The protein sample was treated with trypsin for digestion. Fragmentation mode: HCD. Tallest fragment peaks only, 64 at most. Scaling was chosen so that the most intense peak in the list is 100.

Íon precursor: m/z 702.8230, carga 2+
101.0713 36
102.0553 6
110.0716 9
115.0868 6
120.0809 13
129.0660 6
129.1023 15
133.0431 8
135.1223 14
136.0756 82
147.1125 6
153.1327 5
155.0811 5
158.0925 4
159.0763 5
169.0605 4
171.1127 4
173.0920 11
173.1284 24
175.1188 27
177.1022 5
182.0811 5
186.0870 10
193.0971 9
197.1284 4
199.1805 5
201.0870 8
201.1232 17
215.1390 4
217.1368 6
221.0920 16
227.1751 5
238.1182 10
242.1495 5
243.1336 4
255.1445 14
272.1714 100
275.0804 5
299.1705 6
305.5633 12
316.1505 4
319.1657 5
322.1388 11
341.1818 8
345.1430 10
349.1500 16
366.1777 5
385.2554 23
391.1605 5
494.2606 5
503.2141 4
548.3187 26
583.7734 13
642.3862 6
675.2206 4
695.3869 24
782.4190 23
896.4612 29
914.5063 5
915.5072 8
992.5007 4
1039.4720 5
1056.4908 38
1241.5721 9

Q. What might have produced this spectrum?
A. YGQC[+57.0215]NSFYIPR, 99%

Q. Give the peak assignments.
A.
101.0713: immonium Q
120.0809: immonium F
133.0431: immonium C(cam)
136.0756: immonium Y
158.0925: y1-NH3
175.1188: y1
186.0870: int(GQ)
193.0971: a2
221.0920: b2
255.1445: y2-NH3
272.1714: y2
275.0804: int(C[+57.0215]N)
349.1500: b3
385.2554: y3
548.3187: y4
583.7734: y9-H2O(2+)
695.3869: y5
782.4190: y6
896.4612: y7
1039.4720: y8-NH3
1056.4908: y8
1241.5721: y10

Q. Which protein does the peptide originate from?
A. Gremlin-1 (Grem1, O70326), residues 119 to 129 (shared; other genes: 1).

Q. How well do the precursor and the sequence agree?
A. Theoretical m/z = 702.8219, thus error = +1.6 ppm.